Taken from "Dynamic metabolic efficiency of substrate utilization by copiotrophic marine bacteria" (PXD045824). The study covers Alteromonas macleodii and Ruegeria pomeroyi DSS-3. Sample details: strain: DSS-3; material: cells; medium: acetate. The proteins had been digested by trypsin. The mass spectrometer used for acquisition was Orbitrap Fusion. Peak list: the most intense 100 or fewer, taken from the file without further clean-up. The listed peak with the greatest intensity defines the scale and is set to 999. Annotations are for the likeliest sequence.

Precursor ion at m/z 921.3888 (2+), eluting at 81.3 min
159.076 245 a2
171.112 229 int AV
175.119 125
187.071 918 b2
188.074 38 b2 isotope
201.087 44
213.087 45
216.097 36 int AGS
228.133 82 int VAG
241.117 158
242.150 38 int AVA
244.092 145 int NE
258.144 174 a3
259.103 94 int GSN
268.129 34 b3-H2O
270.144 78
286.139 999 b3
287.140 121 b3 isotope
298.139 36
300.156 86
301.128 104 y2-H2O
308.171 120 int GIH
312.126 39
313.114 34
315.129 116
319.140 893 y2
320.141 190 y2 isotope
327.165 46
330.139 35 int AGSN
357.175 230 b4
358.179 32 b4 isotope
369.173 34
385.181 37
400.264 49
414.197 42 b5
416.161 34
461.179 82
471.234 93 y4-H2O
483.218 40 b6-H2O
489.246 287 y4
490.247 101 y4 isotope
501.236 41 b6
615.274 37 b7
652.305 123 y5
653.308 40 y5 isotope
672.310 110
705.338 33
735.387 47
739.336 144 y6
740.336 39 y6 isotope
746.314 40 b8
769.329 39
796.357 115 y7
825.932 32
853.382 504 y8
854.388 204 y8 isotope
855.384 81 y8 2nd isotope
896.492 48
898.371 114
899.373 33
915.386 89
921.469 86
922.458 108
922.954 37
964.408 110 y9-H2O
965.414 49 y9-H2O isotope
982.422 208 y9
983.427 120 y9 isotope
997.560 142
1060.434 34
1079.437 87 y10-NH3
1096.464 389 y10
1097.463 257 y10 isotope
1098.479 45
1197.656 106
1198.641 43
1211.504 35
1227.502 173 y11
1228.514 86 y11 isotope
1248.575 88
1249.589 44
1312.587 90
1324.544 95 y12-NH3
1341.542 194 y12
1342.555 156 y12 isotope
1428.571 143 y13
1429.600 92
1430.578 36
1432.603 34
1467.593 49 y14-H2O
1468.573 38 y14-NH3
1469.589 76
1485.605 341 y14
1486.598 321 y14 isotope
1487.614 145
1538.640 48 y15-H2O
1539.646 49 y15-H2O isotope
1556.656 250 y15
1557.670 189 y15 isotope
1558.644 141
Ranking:
1. DAVAGSNMNEGGSYGIHY: very high
Calculated monoisotopic mass: 1840.7686 Da; Precursor error: -3.0 ppm; Cleavages seen: 14 of 17; Measured neutral mass: 1840.763 Da; Peptide ends: one end was not made by the enzyme